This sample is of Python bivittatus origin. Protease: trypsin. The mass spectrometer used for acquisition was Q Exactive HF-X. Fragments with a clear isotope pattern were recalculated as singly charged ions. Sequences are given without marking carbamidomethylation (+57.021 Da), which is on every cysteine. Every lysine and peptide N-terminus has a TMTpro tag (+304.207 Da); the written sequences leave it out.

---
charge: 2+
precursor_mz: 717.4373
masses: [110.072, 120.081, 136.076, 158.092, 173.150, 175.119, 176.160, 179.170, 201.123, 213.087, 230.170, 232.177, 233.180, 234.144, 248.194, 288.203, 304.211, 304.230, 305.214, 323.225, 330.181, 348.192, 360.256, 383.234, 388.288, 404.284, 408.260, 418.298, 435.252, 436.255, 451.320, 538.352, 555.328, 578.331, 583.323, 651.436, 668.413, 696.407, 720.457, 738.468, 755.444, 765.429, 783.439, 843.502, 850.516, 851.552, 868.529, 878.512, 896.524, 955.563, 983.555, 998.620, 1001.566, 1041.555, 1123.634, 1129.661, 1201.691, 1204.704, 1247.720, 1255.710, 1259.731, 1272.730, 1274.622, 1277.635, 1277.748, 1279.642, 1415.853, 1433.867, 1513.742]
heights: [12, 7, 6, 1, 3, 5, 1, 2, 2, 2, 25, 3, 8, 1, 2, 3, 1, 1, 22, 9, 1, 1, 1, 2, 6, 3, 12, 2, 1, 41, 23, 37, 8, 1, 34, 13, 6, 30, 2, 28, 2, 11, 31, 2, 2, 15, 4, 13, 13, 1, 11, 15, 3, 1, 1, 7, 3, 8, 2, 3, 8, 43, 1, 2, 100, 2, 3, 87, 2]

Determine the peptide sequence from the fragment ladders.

The precursor at m/z 717.4373, charge 2+, has a neutral mass of 1432.860 Da.

y ions, from the C-terminus, starting at water plus a proton (19.018):
y1 451.320: +432.302 = K(+304.21)
y2 538.352: +87.032 = S
y3 651.436: +113.084 = L/I
y4 738.468: +87.032 = S
y5 851.552: +113.084 = L/I
y6 998.620: +147.068 = F
From the end of the y ladder to the whole peptide (MH+): 435.25 = M with the terminal +304.21

b ladder, read from the N-terminal end, beginning with a proton (1.007):
b1 436.255: +435.248 = M with the terminal +304.21
b2 583.323: +147.068 = F
b3 696.407: +113.084 = L/I
b4 783.439: +87.032 = S
b5 896.524: +113.085 = L/I
b6 983.555: +87.031 = S
Remainder from the last b ion to MH+ minus water: 432.30 = K(+304.21)

Match: MFLSISK, calculated mass 1432.861 Da. Caveat: nothing in these steps tells L from I.

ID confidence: 99%
Interpreted peaks:
120.081	imm. F
201.123	internal-LS
305.214	tag ion
330.181	internal-FLS-H2O
348.192	internal-FLS
408.260	a1+
436.255	b1+
451.320	y1+
538.352	y2+
555.328	a2+
583.323	b2+
651.436	y3+
668.413	a3+
696.407	b3+
720.457	y4-H2O+
738.468	y4+
755.444	a4+
765.429	b4-H2O+
783.439	b4+
851.552	y5+
868.529	a5+
878.512	b5-H2O+
896.524	b5+
955.563	a6+
983.555	b6+
998.620	y6+
1433.867	parent+